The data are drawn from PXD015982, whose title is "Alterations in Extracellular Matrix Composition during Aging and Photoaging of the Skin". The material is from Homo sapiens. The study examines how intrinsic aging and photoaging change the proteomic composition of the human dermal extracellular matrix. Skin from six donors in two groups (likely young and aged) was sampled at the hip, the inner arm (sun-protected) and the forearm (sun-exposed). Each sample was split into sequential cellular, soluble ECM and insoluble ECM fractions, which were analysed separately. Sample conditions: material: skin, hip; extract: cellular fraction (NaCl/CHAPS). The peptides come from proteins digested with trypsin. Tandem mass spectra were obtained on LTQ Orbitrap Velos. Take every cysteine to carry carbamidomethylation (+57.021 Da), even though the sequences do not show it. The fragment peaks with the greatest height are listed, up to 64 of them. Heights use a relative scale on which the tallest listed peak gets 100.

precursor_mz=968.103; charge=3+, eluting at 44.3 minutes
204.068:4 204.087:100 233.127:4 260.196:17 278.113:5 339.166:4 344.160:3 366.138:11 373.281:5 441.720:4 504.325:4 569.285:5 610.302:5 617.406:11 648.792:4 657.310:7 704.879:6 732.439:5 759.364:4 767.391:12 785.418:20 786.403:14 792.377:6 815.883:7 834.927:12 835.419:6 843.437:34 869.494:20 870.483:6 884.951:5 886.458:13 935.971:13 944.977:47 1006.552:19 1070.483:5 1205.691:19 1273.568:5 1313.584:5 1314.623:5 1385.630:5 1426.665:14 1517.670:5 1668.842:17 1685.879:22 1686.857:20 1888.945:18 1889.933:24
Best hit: YN[Glycan:HexNAc2Hex5]TSTLHHDIMLLK [0.90]
Theoretical neutral mass: 2901.2835 Da
Matched intensity: 62%
Bond coverage: 8 of 13
From protein: Chymase (CMA1, P23946)
Protein's organism: Homo sapiens
Order taken from the database: Y1-N2, T3-L6, L13-K14
Labelled peaks:
HexNAc oxonium 204.087
y2 260.196
b2 278.113
HexHexNAc oxonium 366.138
y3 373.281
y4 504.325
y5 617.406
b11-NH3 2+ 648.792
b11 2+ 657.310
y12 2+ 704.879
y6 732.439
Y0 2+ 843.437
y7 869.494
Y1 2+ 944.977
y8 1006.552
b11 1313.584
b12 1426.665
Y0 1685.879
Y1 1888.945
Y1 M+1 1889.933